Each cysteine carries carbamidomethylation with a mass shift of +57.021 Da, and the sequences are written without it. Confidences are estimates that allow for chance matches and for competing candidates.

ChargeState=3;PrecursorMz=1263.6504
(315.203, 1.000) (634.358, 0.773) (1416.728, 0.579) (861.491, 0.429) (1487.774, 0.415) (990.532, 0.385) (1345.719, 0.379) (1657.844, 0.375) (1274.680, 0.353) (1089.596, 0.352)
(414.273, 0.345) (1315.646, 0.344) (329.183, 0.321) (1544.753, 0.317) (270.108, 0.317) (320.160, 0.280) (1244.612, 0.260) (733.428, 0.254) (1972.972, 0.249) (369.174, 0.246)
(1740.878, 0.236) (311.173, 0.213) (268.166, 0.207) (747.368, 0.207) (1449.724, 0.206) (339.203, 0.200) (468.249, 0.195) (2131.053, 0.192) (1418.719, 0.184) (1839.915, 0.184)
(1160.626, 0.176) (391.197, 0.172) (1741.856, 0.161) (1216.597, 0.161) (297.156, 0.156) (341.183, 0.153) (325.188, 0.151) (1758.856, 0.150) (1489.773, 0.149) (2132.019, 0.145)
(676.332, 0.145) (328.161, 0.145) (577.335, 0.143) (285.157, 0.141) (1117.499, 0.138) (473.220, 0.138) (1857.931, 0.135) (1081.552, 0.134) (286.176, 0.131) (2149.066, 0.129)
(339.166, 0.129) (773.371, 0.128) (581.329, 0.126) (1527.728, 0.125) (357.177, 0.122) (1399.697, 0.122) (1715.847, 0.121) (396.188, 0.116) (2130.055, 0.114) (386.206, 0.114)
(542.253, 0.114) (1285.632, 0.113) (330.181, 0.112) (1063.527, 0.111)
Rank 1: none found

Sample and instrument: Enzyme: trypsin. Fragmentation mode: HCD.